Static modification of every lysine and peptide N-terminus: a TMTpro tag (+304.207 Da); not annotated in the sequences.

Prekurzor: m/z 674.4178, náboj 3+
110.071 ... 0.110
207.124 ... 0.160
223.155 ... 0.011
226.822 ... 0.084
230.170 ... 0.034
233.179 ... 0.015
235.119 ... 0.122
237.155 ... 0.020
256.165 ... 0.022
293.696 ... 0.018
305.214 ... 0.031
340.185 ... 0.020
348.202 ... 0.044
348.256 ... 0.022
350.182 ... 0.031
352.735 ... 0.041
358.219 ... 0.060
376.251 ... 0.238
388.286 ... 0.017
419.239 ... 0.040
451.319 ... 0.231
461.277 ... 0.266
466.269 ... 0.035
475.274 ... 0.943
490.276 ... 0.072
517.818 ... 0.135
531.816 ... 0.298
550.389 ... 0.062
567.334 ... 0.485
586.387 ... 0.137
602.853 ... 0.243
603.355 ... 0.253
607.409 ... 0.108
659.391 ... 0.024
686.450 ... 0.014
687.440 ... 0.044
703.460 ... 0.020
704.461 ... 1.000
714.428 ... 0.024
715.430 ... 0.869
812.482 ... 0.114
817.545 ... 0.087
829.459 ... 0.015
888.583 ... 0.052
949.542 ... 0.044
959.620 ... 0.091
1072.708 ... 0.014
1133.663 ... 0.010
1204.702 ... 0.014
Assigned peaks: 110.071 is imm(H), 207.124 is internal PH-CO, 235.119 is internal PH, 256.165 is internal IAA, 305.214 is whole tag, 340.185 is internal PLE, 348.202 is internal PHI, 348.256 is a1, 352.735 is y4^2, 376.251 is b1, 419.239 is internal PHIA, 451.319 is y1, 466.269 is b6-H2O^2, 475.274 is b6^2, 490.276 is internal PHIAA, 531.816 is b7^2, 550.389 is y2, 567.334 is b8^2, 586.387 is b3, 602.853 is b9^2, 603.355 is b9^2+i, 607.409 is y3, 659.391 is b10^2, 686.450 is y4-H2O, 687.440 is y4-NH3, 704.461 is y4, 715.430 is b4, 812.482 is b5, 817.545 is y5, 888.583 is y6, 949.542 is b6, 959.620 is y7, 1072.708 is y8, 1133.663 is b8, 1204.702 is b9
Peptide call: APLEPHIAALPGVK, probability 0.99
Modifications: only the fixed ones; Formula: C82[13C]14H159N19[15N]4O23; Calculated monoisotopic mass: 2020.2330 Da; Mass error: -0.7 ppm; Bonds covered: 12 of 13; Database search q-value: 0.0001; Protein: Methyltransferase (Bd0643, Q6MQ42); Protein's organism: Bdellovibrio bacteriovorus; Precursor neutral mass: 2020.232 Da

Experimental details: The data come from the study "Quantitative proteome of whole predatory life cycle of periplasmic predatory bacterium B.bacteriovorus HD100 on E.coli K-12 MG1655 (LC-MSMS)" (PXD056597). The sample was obtained from Bdellovibrio bacteriovorus HD100. Sample details: strain: HD100 and K-12 MG1655; material: cell pellet; genotype: wild type; medium: Ca/HEPES buffer. The proteins had been digested by trypsin. These spectra were measured on Orbitrap Fusion Lumos.